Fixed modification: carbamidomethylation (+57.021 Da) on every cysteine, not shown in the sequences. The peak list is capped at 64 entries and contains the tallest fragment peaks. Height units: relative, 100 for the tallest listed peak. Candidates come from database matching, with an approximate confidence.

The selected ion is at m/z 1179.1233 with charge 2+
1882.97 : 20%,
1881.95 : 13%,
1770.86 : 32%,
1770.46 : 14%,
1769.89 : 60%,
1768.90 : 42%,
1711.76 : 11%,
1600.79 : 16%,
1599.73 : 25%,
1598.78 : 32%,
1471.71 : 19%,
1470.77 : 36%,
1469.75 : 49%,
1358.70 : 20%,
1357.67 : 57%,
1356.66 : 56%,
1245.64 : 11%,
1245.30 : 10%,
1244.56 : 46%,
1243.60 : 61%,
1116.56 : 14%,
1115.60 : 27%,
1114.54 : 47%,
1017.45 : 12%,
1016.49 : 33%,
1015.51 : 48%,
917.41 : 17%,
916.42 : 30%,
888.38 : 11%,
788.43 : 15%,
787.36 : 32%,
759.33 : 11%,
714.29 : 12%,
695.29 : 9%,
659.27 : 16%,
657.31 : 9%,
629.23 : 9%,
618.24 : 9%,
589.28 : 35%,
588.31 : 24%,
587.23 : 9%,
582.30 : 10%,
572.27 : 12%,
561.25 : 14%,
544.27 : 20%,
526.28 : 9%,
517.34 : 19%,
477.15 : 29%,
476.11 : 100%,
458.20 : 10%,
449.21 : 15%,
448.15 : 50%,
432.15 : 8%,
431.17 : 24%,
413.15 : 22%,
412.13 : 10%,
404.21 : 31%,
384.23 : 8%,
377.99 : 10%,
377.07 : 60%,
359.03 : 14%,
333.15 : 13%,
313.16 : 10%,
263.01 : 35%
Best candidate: M(+15.99)DNVIGLEIIEVVEQAAIASAR
ID confidence: confident
Mods: oxidation on M1
Chemical formula: C101H173N27O35S
Monoisotopic mass: 2356.2308 Da
Matched intensity: 77%
Bonds covered: 17 of 21
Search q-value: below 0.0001
From protein: D-fructose 1,6-bisphosphatase class 2/sedoheptulose 1,7-bisphosphatase (Tery_0948, Q117I5)
Location: 1-22
Measured neutral mass: 2356.232 Da
Order not fixed by the main ion series: M1-D2, E11-V12, S20-R22
Peak annotations:
263.01 b2
333.15 y3
359.03 b3-H2O
377.07 b3
377.99 b3 isotope
404.21 y4
448.15 a4
458.20 b4-H2O
476.11 b4
477.15 b4 isotope
517.34 y5
561.25 a5
572.27 b5-NH3
588.31 y6
589.28 b5
618.24 a6
629.23 b6-NH3
659.27 y7
759.33 b7
787.36 y8
788.43 y8 isotope
888.38 b8
916.42 y9
917.41 y9 isotope
1015.51 y10
1016.49 y10 isotope
1114.54 y11 or b10
1243.60 y12
1244.56 y12 isotope
1356.66 y13
1357.67 y13 isotope
1469.75 y14
1470.77 y14 isotope
1598.78 y15
1599.73 y15 isotope
1711.76 y16
1768.90 y17
1769.89 b16
1881.95 y18

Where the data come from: This one is from Trichodesmium erythraeum IMS101. Recorded for this sample: strain: IMS101. enzyme=trypsin. The spectra were recorded on Orbitrap Fusion. Expect fragment mass errors of up to 0.5 m/z.